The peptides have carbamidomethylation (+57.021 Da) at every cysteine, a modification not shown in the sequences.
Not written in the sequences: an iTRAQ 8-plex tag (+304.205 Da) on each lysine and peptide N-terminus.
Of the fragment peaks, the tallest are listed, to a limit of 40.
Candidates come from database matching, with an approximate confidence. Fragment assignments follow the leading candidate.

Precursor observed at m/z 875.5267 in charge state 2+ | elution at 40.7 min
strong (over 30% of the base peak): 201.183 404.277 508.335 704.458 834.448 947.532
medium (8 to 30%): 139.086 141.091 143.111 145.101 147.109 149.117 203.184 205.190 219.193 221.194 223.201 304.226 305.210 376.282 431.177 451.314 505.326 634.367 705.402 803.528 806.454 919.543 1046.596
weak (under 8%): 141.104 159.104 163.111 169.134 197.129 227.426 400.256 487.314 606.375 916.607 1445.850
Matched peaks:
451.314 y1
508.335 y2
704.458 y4
803.528 y5
916.607 y6
404.277 b1
505.326 b2
634.367 b3
705.402 b4
834.448 b5
947.532 b6
1046.596 b7
487.314 b2-H2O
376.282 a1
606.375 a3
806.454 a5
169.134 internal-VP-CO
197.129 internal-VP
431.177 internal-TEAE
305.210 cleaved tag
Peptide: VTEAEIVPVGK (very high)
Modifications: only the fixed ones; Elemental formula: C65[13C]14H136N18[15N]2O23; Calculated mass: 1749.0498 Da; Intensity explained: 67%; Bond coverage: 9 of 10; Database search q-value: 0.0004; Precursor neutral mass: 1749.039 Da; Residues the ladder does not order: P8-V9

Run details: Organism(s): Capra hircus. Sample details: strain: Anhui white goat; material: ovary; itraq mix: prepubertal and pubertal ovaries. The proteins underwent trypsin digestion. These spectra were measured on Q Exactive HF.